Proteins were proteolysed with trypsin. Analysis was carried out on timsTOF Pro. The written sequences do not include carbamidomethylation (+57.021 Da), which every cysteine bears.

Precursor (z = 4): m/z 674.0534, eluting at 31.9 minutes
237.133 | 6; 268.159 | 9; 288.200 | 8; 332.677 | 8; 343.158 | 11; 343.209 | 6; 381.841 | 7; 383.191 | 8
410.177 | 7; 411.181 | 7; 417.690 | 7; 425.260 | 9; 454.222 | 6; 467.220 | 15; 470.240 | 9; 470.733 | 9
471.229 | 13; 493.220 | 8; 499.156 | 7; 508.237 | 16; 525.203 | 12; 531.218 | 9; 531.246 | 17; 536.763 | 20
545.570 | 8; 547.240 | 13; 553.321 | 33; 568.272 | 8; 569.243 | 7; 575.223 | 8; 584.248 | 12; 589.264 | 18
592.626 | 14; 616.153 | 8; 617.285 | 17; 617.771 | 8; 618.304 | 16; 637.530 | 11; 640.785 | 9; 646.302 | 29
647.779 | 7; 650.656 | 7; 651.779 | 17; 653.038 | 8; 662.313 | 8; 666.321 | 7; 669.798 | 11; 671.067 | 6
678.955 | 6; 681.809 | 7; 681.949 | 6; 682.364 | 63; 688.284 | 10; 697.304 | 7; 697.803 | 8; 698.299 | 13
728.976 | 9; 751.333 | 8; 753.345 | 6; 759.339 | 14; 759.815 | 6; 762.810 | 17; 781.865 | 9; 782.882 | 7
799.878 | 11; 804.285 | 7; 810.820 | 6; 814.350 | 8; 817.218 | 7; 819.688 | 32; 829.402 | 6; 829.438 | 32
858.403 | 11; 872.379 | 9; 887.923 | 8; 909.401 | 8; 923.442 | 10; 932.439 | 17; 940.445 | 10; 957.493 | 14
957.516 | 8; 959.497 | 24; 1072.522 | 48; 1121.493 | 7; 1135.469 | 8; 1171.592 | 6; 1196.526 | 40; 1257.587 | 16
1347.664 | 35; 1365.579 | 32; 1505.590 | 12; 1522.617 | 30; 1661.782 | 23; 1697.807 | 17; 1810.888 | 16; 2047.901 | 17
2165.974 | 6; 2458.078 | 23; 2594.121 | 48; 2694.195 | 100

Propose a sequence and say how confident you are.
VHNTGHWTQDGCEVDQFEQHIR
Confidence: 0.99
Next best: none found

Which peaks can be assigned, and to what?
b2 = 237.133, y2 = 288.200, y5-H2O++ = 332.677, internal HNTG = 410.177, y3 = 425.260, b8++ = 467.220, y7-H2O++ = 470.240, y7-NH3++ = 470.733, internal WTQD = 531.218, b9++ = 531.246, y8++ = 536.763, y4 = 553.321, b11++ = 617.285, b6 = 646.302, precursor-NH3++++ = 669.798, y5 = 682.364, b12-H2O++ = 688.284, y17+++ = 728.976, y12++ = 759.339, y20+++ = 819.688, y6 = 829.438, y14-NH3++ = 872.379, y7 = 957.493, y8 = 1072.522, y18++ = 1121.493, y9 = 1171.592, b13-NH3 = 1505.590, b13 = 1522.617, y16 = 2047.901, y21 = 2594.121

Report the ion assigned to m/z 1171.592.
m/z: 1171.592 | Ion: y9 | Description: the last 9 residues (VDQFEQHIR), charge 1+

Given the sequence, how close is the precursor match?
m/z calculated: 674.0532. Resulting error: +0.3 ppm.